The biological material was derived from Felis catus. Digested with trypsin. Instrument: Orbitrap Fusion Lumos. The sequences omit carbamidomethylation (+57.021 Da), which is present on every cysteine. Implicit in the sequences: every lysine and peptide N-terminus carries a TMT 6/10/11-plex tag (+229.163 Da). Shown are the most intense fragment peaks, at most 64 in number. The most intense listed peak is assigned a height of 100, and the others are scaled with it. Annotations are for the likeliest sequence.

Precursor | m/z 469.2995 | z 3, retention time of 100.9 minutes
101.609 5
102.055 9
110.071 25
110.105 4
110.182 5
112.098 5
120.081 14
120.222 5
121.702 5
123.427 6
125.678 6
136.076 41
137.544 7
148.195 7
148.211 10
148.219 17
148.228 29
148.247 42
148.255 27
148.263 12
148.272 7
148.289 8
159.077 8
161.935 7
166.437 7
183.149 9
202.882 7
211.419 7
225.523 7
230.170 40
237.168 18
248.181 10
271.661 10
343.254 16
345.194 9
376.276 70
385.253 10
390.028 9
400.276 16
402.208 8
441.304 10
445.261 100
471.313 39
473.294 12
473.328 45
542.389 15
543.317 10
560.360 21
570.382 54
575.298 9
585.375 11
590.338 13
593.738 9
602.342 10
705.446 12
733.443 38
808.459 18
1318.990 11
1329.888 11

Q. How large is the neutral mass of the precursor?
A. That works out to 1404.877 Da: (m/z − 1.00728) × 3.

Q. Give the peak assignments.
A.
- 136.076: Y immonium
- 230.170: intact tag
- 237.168: y2++
- 343.254: b1
- 376.276: y1
- 471.313: b2
- 473.328: y2
- 542.389: a3
- 560.360: y3
- 570.382: b3
- 705.446: a4
- 733.443: b4

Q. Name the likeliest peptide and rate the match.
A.
- LQVYISPK	0.99

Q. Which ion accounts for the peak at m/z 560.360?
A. At m/z 560.360: y3, corresponding to the last 3 residues (SPK), charge 1+.